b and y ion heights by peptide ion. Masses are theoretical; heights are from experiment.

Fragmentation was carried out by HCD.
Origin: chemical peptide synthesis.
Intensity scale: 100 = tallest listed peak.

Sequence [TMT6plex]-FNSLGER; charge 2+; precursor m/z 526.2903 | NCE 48
175.119 ... 100 y(1)
304.162 ... 3 y(2)
361.183 ... 9 y(3)
377.239 ... 23 b(1)
474.267 ... 6 y(4)
491.282 ... 38 b(2)
561.299 ... 9 y(5)
578.314 ... 39 b(3)
675.342 ... 9 y(6)
691.398 ... 7 b(4)
748.419 ... 10 b(5)

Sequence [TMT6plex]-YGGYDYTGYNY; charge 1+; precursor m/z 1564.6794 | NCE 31
296.124 ... 1 y(2)
393.234 ... 14 b(1)
450.255 ... 7 b(2)
507.276 ... 11 b(3)
670.340 ... 11 b(4)
785.367 ... 100 b(5)
948.430 ... 24 b(6)
1049.478 ... 19 b(7)
1106.499 ... 20 b(8)
1269.562 ... 12 b(9)
1383.605 ... 11 b(10)

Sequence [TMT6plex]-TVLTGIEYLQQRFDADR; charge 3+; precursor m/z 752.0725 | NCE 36
175.119 ... 100 y(1)
290.146 ... 3 y(2)
331.218 ... 23 b(1)
361.183 ... 73 y(3)
390.193 ... 2 y(6)++
430.286 ... 22 b(2)
454.223 ... 2 y(7)++
476.210 ... 6 y(4)
518.252 ... 2 y(8)++
543.370 ... 20 b(3)
574.794 ... 2 y(9)++
623.278 ... 13 y(5)
644.418 ... 14 b(4)
656.326 ... 29 y(10)++
701.440 ... 45 b(5)
720.847 ... 2 y(11)++
777.389 ... 2 y(12)++
805.900 ... 9 y(13)++
814.524 ... 21 b(6)
816.470 ... 6 b(12)++
856.424 ... 12 y(14)++
890.004 ... 2 b(13)++
912.966 ... 16 y(15)++
943.566 ... 48 b(7)
947.517 ... 56 b(14)++
962.500 ... 18 y(16)++
983.036 ... 4 b(15)++
1040.549 ... 50 b(16)++
1106.630 ... 17 b(8)
1219.714 ... 7 b(9)
1311.644 ... 1 y(10)
1347.772 ... 6 b(10)
1475.831 ... 1 b(11)
1923.992 ... 3 y(16)

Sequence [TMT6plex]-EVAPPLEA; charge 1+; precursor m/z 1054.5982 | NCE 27
359.213 ... 10 b(1)
429.234 ... 4 y(4)
458.281 ... 28 b(2)
526.287 ... 100 y(5)
529.318 ... 97 b(3)
597.324 ... 6 y(6)
626.371 ... 13 b(4)
836.508 ... 10 b(6)
965.551 ... 19 b(7)

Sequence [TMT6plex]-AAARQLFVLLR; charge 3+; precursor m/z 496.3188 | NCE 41
175.119 ... 100 y(1)
288.203 ... 10 y(2)
300.195 ... 29 b(4)++
301.207 ... 15 b(1)
364.224 ... 11 b(5)++
372.244 ... 34 b(2)
401.287 ... 23 y(3)
420.766 ... 22 b(6)++
443.282 ... 30 b(3)
494.301 ... 71 b(7)++
500.355 ... 34 y(4)
522.837 ... 2 y(8)++
543.835 ... 61 b(8)++
558.356 ... 4 y(9)++
593.875 ... 9 y(10)++
599.383 ... 13 b(4)
600.377 ... 32 b(9)++
647.424 ... 53 y(5)
656.919 ... 10 b(10)++
760.508 ... 26 y(6)
840.525 ... 2 b(6)
888.567 ... 22 y(7)
987.594 ... 8 b(7)
1086.662 ... 7 b(8)
1199.746 ... 2 b(9)

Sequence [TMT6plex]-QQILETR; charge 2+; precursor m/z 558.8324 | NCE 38
175.119 ... 34 y(1)
276.167 ... 100 y(2)
358.229 ... 21 b(1)
405.209 ... 3 y(3)
486.287 ... 31 b(2)
518.293 ... 5 y(4)
599.371 ... 32 b(3)
631.377 ... 5 y(5)
712.456 ... 23 b(4)
759.436 ... 9 y(6)
841.498 ... 32 b(5)
942.546 ... 5 b(6)

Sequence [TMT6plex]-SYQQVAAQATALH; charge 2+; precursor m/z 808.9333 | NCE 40
156.077 ... 100 y(1)
269.161 ... 14 y(2)
317.202 ... 12 b(1)
340.198 ... 4 y(3)
356.193 ... 1 y(7)++
441.246 ... 3 y(4)
480.266 ... 17 b(2)
608.324 ... 29 b(3)
736.383 ... 67 b(4)
835.451 ... 31 b(5)
906.488 ... 28 b(6)
977.525 ... 16 b(7)
1105.584 ... 7 b(8)
1176.621 ... 2 b(9)

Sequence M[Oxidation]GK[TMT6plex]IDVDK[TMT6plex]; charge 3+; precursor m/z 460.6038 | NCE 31
205.064 ... 20 b(2)
246.155 ... 1 y(2)++
281.665 ... 66 b(3)++
295.689 ... 1 y(3)++
338.207 ... 5 b(4)++
376.276 ... 73 y(1)
395.720 ... 22 b(5)++
445.254 ... 5 b(6)++
491.303 ... 100 y(2)
562.322 ... 24 b(3)
588.374 ... 14 y(6)++
590.371 ... 67 y(3)
616.884 ... 18 y(7)++
675.406 ... 4 b(4)
705.398 ... 74 y(4)
790.433 ... 2 b(5)
818.482 ... 15 y(5)

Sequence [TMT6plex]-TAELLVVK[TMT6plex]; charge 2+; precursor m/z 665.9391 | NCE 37
331.218 ... 39 b(1)
376.276 ... 89 y(1)
402.255 ... 27 b(2)
475.344 ... 79 y(2)
531.298 ... 88 b(3)
574.413 ... 58 y(3)
644.382 ... 84 b(4)
687.497 ... 45 y(4)
757.466 ... 100 b(5)
800.581 ... 31 y(5)
856.534 ... 90 b(6)
929.623 ... 19 y(6)
955.603 ... 38 b(7)
1000.660 ... 29 y(7)

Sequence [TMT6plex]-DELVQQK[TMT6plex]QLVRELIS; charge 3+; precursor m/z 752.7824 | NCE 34
219.134 ... 12 y(2)
345.197 ... 75 b(1)
474.240 ... 88 b(2)
587.324 ... 100 b(3)
617.362 ... 38 y(5)
650.387 ... 88 b(7)++
657.919 ... 12 y(9)++
686.392 ... 88 b(4)
714.417 ... 100 b(8)++
716.430 ... 25 y(6)
721.948 ... 25 y(10)++
770.959 ... 88 b(9)++
785.978 ... 25 y(11)++
814.451 ... 38 b(5)
820.493 ... 50 b(10)++
829.514 ... 25 y(7)
835.512 ... 25 y(12)++
892.054 ... 25 y(13)++
956.575 ... 38 y(14)++
957.573 ... 25 y(8)
963.065 ... 12 b(12)++
1019.607 ... 25 b(13)++

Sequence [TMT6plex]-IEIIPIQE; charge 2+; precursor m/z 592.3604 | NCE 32
148.060 ... 4 y(1)
276.119 ... 13 y(2)
343.254 ... 4 b(1)
472.297 ... 15 b(2)
486.256 ... 11 y(4)
585.381 ... 49 b(3)
698.465 ... 100 b(4)
795.518 ... 9 b(5)
908.602 ... 24 b(6)